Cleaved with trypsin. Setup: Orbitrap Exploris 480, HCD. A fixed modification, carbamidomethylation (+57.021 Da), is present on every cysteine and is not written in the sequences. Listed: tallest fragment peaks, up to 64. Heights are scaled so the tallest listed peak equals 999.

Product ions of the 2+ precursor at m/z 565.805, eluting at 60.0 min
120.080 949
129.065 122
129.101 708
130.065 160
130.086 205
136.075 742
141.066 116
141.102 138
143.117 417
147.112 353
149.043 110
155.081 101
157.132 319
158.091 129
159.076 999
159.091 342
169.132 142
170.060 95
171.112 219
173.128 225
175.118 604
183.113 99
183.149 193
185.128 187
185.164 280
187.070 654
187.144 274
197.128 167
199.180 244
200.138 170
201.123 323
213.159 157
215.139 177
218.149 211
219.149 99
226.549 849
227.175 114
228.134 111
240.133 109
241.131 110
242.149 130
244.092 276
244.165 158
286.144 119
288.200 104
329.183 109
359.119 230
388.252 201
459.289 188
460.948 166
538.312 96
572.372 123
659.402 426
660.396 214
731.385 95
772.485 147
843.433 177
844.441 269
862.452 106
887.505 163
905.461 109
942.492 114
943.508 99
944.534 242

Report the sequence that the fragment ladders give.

The precursor ion (m/z 565.805, charge 2+) has a neutral mass of 1129.595 Da.

The y ladder begins at 19.018 (water plus a proton) and is read from the C-terminus:
y1 147.112: +128.094 = K
y2 218.149: +71.037 = A
y4 388.252: +170.103 = possibly A + V, or G + L/I (order not shown)
y5 459.289: +71.037 = A
y6 572.372: +113.083 = L/I
y7 659.402: +87.030 = S
y8 772.485: +113.083 = L/I
y9 887.505: +115.020 = D
y10 944.534: +57.029 = G
Going from the last y ion to the whole peptide (MH+): 186.07 = possibly W, or A + D, or E + G (order not shown)

b ions read from the N-terminal end; the starting point is a proton (1.007):
b 187.070: +186.063 = possibly W, or A + D, or E + G (order not shown)
b 244.092: +57.022 = G
b 359.119: +115.027 = D

Combined: <186.063>GDLSLA<170.103>AK. These steps give only the mass of each gap. L = Leu or Ile.

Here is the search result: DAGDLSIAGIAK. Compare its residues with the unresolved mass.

Gap 186.063 -> DA (186.064)
Gap 170.103 -> GI (170.106)
Calculated mass 1129.598 Da; observed 1129.595 Da.

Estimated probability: 99%
Peak labels: 129.101 y1-H2O; 130.086 y1-NH3; 147.112 y1; 159.076 a2; 187.070 b2; 200.138 y2-H2O; 201.123 y2-NH3; 218.149 y2; 242.149 int. IAG; 244.092 b3; 359.119 b4; 388.252 y4; 459.289 y5; 572.372 y6; 659.402 y7; 772.485 y8; 887.505 y9; 944.534 y10